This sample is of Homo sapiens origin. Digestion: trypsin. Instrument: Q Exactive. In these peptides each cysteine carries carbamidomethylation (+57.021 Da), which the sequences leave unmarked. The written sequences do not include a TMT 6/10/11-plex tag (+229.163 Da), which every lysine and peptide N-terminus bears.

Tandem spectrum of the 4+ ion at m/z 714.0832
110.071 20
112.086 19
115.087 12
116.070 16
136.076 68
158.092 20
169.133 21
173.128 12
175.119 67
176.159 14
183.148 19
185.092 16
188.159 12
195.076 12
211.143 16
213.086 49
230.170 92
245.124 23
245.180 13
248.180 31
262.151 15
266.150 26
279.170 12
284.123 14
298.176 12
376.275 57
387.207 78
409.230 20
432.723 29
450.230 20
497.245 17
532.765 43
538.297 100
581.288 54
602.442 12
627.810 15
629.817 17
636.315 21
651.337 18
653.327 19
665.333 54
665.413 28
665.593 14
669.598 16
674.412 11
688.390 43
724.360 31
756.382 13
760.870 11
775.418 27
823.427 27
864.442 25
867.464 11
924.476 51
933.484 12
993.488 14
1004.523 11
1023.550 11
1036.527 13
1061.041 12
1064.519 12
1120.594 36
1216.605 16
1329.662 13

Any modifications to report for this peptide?
The answer is yes: phosphorylation on S7 and phosphorylation on S9.

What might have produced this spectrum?
- GNRTDGS[Phospho]IS[Phospho]GDRQPVTVADYISR (confidence 95%)

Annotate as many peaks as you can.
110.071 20 unknown
112.086 19 R-NH3 immonium
115.087 12 unknown
116.070 16 unknown
136.076 68 Y immonium
158.092 20 y1-NH3
169.133 21 unknown
173.128 12 unknown
175.119 67 y1
176.159 14 unknown
183.148 19 unknown
185.092 16 unknown
188.159 12 unknown
195.076 12 unknown
211.143 16 unknown
213.086 49 unknown
230.170 92 cleaved tag
245.124 23 y2-NH3
245.180 13 unknown
248.180 31 unknown
262.151 15 y2
266.150 26 unknown
279.170 12 b3 2+
284.123 14 unknown
298.176 12 PVT internal
376.275 57 unknown
387.207 78 b5 2+
409.230 20 unknown
432.723 29 unknown
450.230 20 b7-H3PO4 2+
497.245 17 DRQP internal
532.765 43 unknown
538.297 100 y4
581.288 54 unknown
602.442 12 unknown
627.810 15 unknown
629.817 17 unknown
636.315 21 unknown
651.337 18 unknown
653.327 19 y5
665.333 54 unknown
665.413 28 unknown
665.593 14 unknown
669.598 16 unknown
674.412 11 unknown
688.390 43 unknown
724.360 31 y6
756.382 13 b5-NH3
760.870 11 unknown
775.418 27 unknown
823.427 27 y7
864.442 25 unknown
867.464 11 unknown
924.476 51 y8
933.484 12 unknown
993.488 14 unknown
1004.523 11 unknown
1023.550 11 y9
1036.527 13 unknown
1061.041 12 unknown
1064.519 12 unknown
1120.594 36 y10
1216.605 16 unknown
1329.662 13 unknown

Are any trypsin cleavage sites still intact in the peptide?
2 altogether: after R3 and R12.

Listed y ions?
y1, y2, y4, y5, y6, y7, y8, y9 and y10.